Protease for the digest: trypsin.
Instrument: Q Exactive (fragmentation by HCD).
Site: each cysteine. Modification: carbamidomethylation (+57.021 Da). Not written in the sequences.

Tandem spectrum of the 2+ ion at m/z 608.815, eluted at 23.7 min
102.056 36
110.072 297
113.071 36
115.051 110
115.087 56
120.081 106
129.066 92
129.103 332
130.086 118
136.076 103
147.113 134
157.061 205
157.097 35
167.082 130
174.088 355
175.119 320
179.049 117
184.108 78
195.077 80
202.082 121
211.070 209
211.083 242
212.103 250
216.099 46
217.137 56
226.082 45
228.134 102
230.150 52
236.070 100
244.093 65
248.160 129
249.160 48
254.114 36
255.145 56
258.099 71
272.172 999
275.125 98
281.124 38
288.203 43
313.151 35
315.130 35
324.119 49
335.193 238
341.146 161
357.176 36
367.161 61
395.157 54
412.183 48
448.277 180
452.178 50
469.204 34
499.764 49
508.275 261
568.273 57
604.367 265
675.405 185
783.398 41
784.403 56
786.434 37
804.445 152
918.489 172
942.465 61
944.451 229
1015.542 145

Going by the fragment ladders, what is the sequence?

The precursor at m/z 608.815, charge 2+, has a neutral mass of 1215.615 Da.

y ladder from the C-terminus, baseline water + proton = 19.018:
y1 147.113: +128.095 = K
y2 248.160: +101.047 = T
y3 335.193: +87.033 = S
y4 448.277: +113.084 = L/I
y? 604.367: +156.090 = maybe R, or G + V; order not shown
y? 675.405: +71.038 = A
y? 804.445: +129.040 = E
y? 918.489: +114.044 = N
y? 1015.542: +97.053 = P
What is left from the last y ion to MH+: 201.08 = maybe N + S; order not shown

Reading, N- to C-terminus: [201.08]PNEA[156.090]LSTK (unresolved stretches are given as masses). L stands for leucine or isoleucine, which have the same mass.

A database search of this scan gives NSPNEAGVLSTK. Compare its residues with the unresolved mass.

- NS: calculated 201.075, observed 201.08
- GV: calculated 156.090, observed 156.090
The whole peptide comes to 1215.610 Da, against 1215.615 measured.

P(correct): 0.90
Explained peaks:
147.113 y1
248.160 y2
335.193 y3
448.277 y4
604.367 y6
675.405 y7
804.445 y8
918.489 y9
1015.542 y10
508.275 y10(2+)
202.082 b2
129.103 y1-H2O
130.086 y1-NH3
230.150 y2-H2O
786.434 y8-H2O
499.764 y10-NH3(2+)
281.124 b3-H2O
174.088 a2
228.134 int AGV
315.130 int NEA
341.146 int PNE
357.176 int EAGV
412.183 int PNEA
469.204 int PNEAG
568.273 int PNEAGV
102.056 immonium E